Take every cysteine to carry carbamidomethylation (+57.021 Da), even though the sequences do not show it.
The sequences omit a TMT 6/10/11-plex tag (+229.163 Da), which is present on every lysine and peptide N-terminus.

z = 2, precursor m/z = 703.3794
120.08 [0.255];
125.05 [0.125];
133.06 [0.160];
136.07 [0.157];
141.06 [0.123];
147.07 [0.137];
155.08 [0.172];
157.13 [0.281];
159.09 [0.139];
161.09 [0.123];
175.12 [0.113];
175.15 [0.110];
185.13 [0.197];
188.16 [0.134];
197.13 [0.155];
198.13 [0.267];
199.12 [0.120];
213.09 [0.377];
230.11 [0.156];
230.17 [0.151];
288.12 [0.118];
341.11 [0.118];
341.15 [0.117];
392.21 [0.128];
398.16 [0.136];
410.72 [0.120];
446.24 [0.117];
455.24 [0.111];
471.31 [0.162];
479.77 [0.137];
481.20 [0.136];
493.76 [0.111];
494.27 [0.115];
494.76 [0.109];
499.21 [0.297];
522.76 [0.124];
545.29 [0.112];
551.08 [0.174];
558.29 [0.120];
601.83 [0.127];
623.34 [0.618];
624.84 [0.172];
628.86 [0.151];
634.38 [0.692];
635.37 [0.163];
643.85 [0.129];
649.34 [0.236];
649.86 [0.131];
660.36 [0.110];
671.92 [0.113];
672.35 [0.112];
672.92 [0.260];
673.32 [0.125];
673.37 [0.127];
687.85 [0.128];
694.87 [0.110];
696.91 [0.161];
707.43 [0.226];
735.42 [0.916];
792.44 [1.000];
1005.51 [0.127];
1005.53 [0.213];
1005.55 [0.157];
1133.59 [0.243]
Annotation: 161.09 y2+ +AA; 471.31 b3+ +VAA; 634.38 b4+ +Y; 735.42 b5+ +T; 792.44 b6+ +G; 707.43 a5+; 694.87 prec-NH3++; 341.15 internal PDQ; 398.16 internal GPDQ; 136.07 Imm-Y; 230.17 cleaved tag
Shortlist:
1. VAAYTGPDQLAA - uncertain
Precursor neutral mass: 1404.744 Da

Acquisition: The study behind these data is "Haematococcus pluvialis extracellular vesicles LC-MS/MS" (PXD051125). Experimental condition: organism: Haematococcus pluvialis; material: extracellular vesicles from culture medium; treatment: high light (350 µmol/m2/s) and sodium acetate (45 mM) stress; extract: exosome protein extraction kit, tryptic peptides; method: TMT labelling, HPLC fractionation, LC-MS/MS. Peptides were produced with trypsin as the protease.